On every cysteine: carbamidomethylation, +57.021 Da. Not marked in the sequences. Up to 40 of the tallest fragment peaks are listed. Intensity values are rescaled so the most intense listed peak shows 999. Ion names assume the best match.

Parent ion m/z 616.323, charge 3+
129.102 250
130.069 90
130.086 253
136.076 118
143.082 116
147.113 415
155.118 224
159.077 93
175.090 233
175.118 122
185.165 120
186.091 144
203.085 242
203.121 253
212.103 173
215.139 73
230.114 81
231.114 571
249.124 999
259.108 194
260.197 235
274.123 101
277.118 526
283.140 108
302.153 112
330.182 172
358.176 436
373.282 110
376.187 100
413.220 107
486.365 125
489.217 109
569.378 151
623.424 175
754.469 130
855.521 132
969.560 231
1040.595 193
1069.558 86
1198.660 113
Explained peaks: 129.102 (y1-H2O), 130.086 (y1-NH3), 143.082 (AA internal), 147.113 (y1), 159.077 (GT internal), 175.090 (MA-CO internal), 203.085 (MA internal), 212.103 (AGT-H2O internal), 230.114 (AGT internal), 249.124 (a2), 259.108 (b2-H2O), 260.197 (y2), 274.123 (MAA internal), 277.118 (b2), 302.153 (VMA internal), 358.176 (b3-H2O), 373.282 (y3), 376.187 (b3), 486.365 (y4), 489.217 (b4-H2O), 623.424 (y5), 754.469 (y6), 855.521 (y7), 969.560 (y8), 1040.595 (y9), 1198.660 (y11)
Assignment: EFVMAAGTANTMHLLIK, probability 99%
PTMs: none
Chemical formula: C82H135N21O23S2
Theoretical neutral mass: 1845.9481 Da
Explained intensity: 72%
Backbone bonds with an ion: 12 of 16

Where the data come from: Taxon: Homo sapiens. Sample conditions: material: cell line; strain: OVCAR5. The enzyme used for digestion was trypsin. Ion dissociation was performed by HCD.